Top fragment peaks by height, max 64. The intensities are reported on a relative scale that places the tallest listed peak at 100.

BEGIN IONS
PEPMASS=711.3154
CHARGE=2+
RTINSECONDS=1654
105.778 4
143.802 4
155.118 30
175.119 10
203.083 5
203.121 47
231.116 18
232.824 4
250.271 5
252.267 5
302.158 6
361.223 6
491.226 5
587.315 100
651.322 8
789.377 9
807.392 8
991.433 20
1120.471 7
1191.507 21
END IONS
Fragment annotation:
175.119 → y1
203.083 → int MA
203.121 → a2
231.116 → b2
302.158 → b3
361.223 → y3
587.315 → y5
789.377 → y7
991.433 → y9
1120.471 → y10
1191.507 → y11
Top candidate: VMAESDSDPESVR
Posterior probability: 0.99
Elemental formula: C56H92N16O25S; Mass error: +1.6 ppm; Explained intensity: 77%; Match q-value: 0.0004; Observed mass: 1420.616 Da; Stretches of unproven order: V1-M2, S5-D6, S7-D8, P9-E10, S11-V12

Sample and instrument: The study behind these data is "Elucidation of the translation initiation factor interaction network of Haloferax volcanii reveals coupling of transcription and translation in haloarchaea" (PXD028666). Source organism: Haloferax volcanii. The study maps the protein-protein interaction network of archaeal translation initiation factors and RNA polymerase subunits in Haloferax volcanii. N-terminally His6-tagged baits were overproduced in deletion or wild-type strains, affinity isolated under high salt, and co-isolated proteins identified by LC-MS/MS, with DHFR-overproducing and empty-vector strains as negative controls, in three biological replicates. Conditions of this sample: material: cytoplasmic extract, nickel affinity eluate; extract: His6-tag co-affinity isolation, tryptic digest. Digestion was done with trypsin. The mass spectrometer used was LTQ Orbitrap Velos, with HCD as the fragmentation method.